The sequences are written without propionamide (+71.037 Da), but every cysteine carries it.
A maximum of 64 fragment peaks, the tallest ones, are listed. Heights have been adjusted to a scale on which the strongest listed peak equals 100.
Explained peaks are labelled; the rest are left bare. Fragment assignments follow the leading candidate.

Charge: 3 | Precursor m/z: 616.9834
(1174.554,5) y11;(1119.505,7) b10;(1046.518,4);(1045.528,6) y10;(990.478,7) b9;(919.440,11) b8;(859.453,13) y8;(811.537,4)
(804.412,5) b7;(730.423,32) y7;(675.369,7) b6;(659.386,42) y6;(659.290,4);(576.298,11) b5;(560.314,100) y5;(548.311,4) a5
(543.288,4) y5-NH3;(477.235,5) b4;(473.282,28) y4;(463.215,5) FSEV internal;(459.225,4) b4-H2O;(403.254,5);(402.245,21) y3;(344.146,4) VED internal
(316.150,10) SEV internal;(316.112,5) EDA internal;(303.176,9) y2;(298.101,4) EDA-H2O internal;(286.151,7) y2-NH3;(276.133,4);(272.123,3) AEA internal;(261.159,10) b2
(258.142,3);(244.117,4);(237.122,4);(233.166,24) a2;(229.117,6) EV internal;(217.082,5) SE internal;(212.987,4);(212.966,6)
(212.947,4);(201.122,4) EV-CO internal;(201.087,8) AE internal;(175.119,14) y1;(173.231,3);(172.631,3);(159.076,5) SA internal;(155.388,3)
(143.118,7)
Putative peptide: IFSEVVEDAEAVSAVQR [99%]
Modified residues: none | Molecular formula: C80H129N21O29 | Precursor error: +1.0 ppm | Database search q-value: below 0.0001 | Species: Bos taurus | Measured neutral mass: 1847.928 Da | Residues whose order the peaks leave open: I1-F2, S3-E4

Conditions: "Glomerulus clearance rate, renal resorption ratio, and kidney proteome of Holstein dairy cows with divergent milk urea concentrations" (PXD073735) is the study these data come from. The sample material stems from Bos taurus. The sample: strain: German Holstein; material: kidney cortex and medulla; medium: total mixed ration, 15% crude protein. Enzyme: trypsin. Note that the instrument was Q Exactive HF.